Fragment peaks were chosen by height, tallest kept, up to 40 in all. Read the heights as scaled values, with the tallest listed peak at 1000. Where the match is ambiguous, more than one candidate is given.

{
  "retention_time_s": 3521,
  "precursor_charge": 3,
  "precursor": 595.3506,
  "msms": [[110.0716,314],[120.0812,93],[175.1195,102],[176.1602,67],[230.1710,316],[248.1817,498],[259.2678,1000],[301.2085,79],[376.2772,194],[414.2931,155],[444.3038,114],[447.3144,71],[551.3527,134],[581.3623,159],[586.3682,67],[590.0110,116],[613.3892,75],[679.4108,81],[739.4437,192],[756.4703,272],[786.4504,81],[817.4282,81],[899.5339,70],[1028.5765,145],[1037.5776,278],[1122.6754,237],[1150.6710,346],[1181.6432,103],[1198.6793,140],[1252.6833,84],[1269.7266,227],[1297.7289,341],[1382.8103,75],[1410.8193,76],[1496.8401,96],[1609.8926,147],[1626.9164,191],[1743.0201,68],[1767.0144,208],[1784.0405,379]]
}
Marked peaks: y1 +R = 175.1195, y5 = 586.3682, y7 +AE = 786.4504, y8 +L = 899.5339, y9 +E = 1028.5765, b4 = 756.4703, b8 = 1198.6793, b9 +A = 1269.7266, b10 +L = 1382.8103, b11 +N = 1496.8401, b4-NH3 = 739.4437, b8-NH3 = 1181.6432, b9-NH3 = 1252.6833, parent = 1784.0405, whole tag = 230.1710
Suggested sequence: (tmt)-RRVDELAEALNLR
ID confidence: high, 99%
Formula: C73[13C]4H135N24[15N]O23; Monoisotopic mass: 1783.0267 Da; Error: +1.8 ppm; Intensity explained: 31%; Backbone bonds with an ion: 8 of 12; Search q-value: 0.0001; Measured neutral mass: 1783.030 Da; Residues the ladder does not order: R1-D4, A7-E8

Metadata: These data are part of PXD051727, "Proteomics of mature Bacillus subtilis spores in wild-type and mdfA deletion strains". The sample originates from Bacillus subtilis PY79. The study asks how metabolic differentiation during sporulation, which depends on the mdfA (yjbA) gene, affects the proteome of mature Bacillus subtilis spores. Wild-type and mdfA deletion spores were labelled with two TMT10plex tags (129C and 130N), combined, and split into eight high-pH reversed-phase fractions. The digestion used trypsin. MS used: Orbitrap Fusion.